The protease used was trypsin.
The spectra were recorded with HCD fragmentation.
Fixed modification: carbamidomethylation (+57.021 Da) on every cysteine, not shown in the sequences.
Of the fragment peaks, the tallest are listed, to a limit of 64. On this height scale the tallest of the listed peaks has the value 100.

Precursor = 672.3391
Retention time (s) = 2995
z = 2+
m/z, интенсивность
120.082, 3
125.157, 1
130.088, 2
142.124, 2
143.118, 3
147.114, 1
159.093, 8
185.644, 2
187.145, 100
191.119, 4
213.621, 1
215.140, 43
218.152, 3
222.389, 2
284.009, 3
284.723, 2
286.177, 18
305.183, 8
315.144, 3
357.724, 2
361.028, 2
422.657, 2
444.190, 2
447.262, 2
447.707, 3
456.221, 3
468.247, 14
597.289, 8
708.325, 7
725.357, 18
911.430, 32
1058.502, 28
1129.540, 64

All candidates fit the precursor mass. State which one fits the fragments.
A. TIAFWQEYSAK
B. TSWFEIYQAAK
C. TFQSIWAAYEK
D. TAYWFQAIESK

Option A.

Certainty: near certain
Ion assignments: 120.082 -> immonium F, 130.088 -> y1-NH3, 147.114 -> y1, 159.093 -> immonium W, 187.145 -> a2, 215.140 -> b2, 218.152 -> y2, 286.177 -> b3, 305.183 -> y3, 444.190 -> internal-WQE, 447.707 -> y7-NH3²⁺, 456.221 -> y7²⁺, 468.247 -> y4, 597.289 -> y5, 708.325 -> y6-NH3, 725.357 -> y6, 911.430 -> y7, 1058.502 -> y8, 1129.540 -> y9